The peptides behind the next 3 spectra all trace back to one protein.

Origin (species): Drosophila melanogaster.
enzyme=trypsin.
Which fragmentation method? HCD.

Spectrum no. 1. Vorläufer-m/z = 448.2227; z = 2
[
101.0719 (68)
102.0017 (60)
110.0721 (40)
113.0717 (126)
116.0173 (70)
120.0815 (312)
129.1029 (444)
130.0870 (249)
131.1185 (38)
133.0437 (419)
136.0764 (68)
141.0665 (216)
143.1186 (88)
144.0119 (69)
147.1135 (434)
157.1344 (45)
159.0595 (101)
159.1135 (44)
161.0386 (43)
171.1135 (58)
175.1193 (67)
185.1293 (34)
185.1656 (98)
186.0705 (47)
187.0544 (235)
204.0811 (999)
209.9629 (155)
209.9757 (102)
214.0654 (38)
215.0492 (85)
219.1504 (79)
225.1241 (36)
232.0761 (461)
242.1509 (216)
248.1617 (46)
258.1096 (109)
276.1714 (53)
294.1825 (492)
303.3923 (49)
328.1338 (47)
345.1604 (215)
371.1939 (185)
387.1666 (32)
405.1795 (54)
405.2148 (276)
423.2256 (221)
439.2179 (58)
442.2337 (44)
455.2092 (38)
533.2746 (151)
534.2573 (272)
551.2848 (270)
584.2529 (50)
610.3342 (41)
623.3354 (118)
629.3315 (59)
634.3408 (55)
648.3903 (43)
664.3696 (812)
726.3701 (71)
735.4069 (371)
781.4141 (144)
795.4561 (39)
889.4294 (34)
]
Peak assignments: 147.1135 (y1), 294.1825 (y2), 423.2256 (y3), 551.2848 (y4), 664.3696 (y5), 735.4069 (y6), 232.0761 (b2), 345.1604 (b3), 129.1029 (y1-H2O), 130.0870 (y1-NH3), 276.1714 (y2-H2O), 405.2148 (y3-H2O), 533.2746 (y4-H2O), 534.2573 (y4-NH3), 214.0654 (b2-H2O), 455.2092 (b4-H2O), 584.2529 (b5-H2O), 133.0437 (a1), 204.0811 (a2), 439.2179 (precursor-H2O²⁺), 157.1344 (internal-AL-CO), 185.1293 (internal-AL), 242.1509 (internal-LQ), 258.1096 (internal-QE), 371.1939 (internal-LQE), 387.1666 (internal-QEF-H2O), 405.1795 (internal-QEF), 442.2337 (internal-ALQE), 101.0719 (immonium Q), 120.0815 (immonium F)
Match: C[+57.0215]ALQEFK
Estimated confidence: confident, 99%

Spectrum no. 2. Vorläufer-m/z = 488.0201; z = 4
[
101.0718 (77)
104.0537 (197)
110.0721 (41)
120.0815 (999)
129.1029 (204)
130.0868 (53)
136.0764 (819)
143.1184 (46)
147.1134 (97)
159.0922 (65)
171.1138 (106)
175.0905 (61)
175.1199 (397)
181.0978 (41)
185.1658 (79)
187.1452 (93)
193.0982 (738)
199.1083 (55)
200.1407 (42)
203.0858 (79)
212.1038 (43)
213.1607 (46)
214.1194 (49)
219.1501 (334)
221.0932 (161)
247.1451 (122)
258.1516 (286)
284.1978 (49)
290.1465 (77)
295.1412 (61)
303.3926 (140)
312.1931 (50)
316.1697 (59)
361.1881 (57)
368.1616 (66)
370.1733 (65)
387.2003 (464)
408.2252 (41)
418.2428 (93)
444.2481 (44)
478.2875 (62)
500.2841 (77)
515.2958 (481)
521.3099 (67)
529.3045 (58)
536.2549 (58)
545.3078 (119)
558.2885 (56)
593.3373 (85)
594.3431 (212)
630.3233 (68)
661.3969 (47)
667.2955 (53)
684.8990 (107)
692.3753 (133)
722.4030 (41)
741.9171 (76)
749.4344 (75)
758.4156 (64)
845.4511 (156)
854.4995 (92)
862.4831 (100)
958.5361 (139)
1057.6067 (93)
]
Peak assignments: 175.1199 (y1), 290.1465 (y2), 418.2428 (y3), 515.2958 (y4), 258.1516 (y4²⁺), 630.3233 (y5), 758.4156 (y6), 845.4511 (y7), 958.5361 (y8), 1057.6067 (y9), 529.3045 (y9²⁺), 684.8990 (y12²⁺), 741.9171 (y13²⁺), 221.0932 (b2), 368.1616 (b3), 193.0982 (a2), 171.1138 (internal-PT-CO), 181.0978 (internal-PT-H2O), 185.1658 (internal-IV-CO), 199.1083 (internal-PT), 212.1038 (internal-NP), 213.1607 (internal-IV), 214.1194 (internal-VN), 219.1501 (internal-FV-CO), 247.1451 (internal-FV), 312.1931 (internal-PTI), 361.1881 (internal-FVN), 444.2481 (internal-LSKD), 120.0815 (immonium F), 136.0764 (immonium Y)
Match: GYFVNPTIVLSKDPKDR
Estimated confidence: confident, 99%

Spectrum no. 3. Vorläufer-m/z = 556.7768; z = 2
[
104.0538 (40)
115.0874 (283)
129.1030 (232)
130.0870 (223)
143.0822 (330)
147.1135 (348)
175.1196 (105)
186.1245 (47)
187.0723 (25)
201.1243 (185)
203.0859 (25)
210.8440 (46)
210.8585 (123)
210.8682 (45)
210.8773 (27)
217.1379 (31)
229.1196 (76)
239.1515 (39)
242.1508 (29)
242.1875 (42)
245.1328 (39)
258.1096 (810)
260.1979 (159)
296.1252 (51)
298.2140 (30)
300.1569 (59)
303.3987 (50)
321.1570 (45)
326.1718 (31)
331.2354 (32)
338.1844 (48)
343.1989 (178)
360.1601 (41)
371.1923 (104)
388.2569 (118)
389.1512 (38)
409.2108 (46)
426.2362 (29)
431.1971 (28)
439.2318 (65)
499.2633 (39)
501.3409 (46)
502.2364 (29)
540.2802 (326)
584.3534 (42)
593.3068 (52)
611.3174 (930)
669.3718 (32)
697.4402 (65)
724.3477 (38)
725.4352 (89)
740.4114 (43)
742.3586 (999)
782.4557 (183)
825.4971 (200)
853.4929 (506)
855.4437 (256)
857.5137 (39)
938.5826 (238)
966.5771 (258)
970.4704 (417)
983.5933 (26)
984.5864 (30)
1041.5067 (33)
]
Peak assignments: 175.1196 (y1), 338.1844 (y2), 439.2318 (y3), 540.2802 (y4), 611.3174 (y5), 742.3586 (y6), 855.4437 (y7), 970.4704 (y8), 1041.5067 (y9), 143.0822 (b2), 258.1096 (b3), 371.1923 (b4), 502.2364 (b5), 321.1570 (y2-NH3), 593.3068 (y5-H2O), 724.3477 (y6-H2O), 115.0874 (a2), 343.1989 (a4), 187.0723 (internal-AD), 201.1243 (internal-DL-CO), 203.0859 (internal-MA), 217.1379 (internal-LM-CO), 229.1196 (internal-DL), 245.1328 (internal-LM), 300.1569 (internal-ADL), 360.1601 (internal-DLM), 431.1971 (internal-ADLM), 104.0538 (immonium M)
Match: AADLMATTYR
Estimated confidence: confident, 99%
Further peaks fit a co-eluting peptide: VRDQIIGALK/2 at m/z 556.85, with 147.1135 (y1), 260.1979 (y2), 331.2354 (y3), 388.2569 (y4), 499.2633 (b4), 501.3409 (y5), 725.4352 (b6), 782.4557 (b7), 853.4929 (b8), 857.5137 (y8), 966.5771 (b9)

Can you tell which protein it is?
Multifunctional fusion protein (P5CDh1, Q8T3P0).

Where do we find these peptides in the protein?
AADLMATTYR (140-149), GYFVNPTIVLSKDPKDR (436-452), CALQEFK (502-508).

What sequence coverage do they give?
6% of the sequence (34 out of 574 residues).